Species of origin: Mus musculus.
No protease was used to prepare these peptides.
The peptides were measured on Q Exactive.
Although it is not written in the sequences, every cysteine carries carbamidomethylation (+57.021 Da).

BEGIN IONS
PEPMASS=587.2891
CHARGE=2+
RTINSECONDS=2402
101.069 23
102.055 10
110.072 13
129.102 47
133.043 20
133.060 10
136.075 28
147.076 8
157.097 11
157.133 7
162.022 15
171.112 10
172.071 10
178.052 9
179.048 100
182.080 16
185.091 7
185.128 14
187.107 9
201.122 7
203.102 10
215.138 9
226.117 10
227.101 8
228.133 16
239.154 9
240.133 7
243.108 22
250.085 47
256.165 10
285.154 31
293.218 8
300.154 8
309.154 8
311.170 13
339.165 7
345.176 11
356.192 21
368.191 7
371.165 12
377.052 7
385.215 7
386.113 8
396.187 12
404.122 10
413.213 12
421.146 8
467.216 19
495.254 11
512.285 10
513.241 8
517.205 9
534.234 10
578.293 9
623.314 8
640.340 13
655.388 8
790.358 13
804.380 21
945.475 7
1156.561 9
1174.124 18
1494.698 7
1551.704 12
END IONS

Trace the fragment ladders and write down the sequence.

The precursor ion at m/z 587.2891 carries charge 2+, so its neutral mass is 1172.564 Da.

In the y series, reading runs from the C-terminus and begins at water plus a proton (19.018):
y1 179.048: +160.030 = C(+57.02)
y2 250.085: +71.037 = A
y4 421.146: +171.061 = perhaps G + N (order unknown)
y5 534.234: +113.088 = L/I
From the last y ion up to MH+: 639.34 = a gap, left open

b series, read from the N-terminus, beginning at a proton (1.007):
b? 157.097: +156.090 = perhaps R, or G + V (order unknown)
b? 285.154: +128.057 = Q
b? 356.192: +71.038 = A
b? 413.213: +57.021 = G
b? 512.285: +99.072 = V
b? 640.340: +128.055 = Q

These steps get as far as [gap 156.090]QAGVQL[gap 171.061]AC, leaving the gaps open. Read L as L or I.

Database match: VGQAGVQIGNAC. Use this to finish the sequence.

156.090 = VG (calculated 156.090)
171.061 = GN (calculated 171.064)
Whole peptide: calculated 1172.561 Da, measured 1172.564.

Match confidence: 99%
Marked peaks: Q immonium = 101.069, a2+ = 129.102, C(cam) immonium = 133.043, b2+ = 157.097, IG internal = 171.112, GN internal = 172.071, y1+ = 179.048, VQ internal = 228.133, GNA internal = 243.108, y2+ = 250.085, b3+ = 285.154, b4-NH3+ = 339.165, b4+ = 356.192, a5+ = 385.215, b5-NH3+ = 396.187, y4-NH3+ = 404.122, b5+ = 413.213, y4+ = 421.146, b6-NH3+ = 495.254, b6+ = 512.285, y5-NH3+ = 517.205, y5+ = 534.234, b7-NH3+ = 623.314, b7+ = 640.340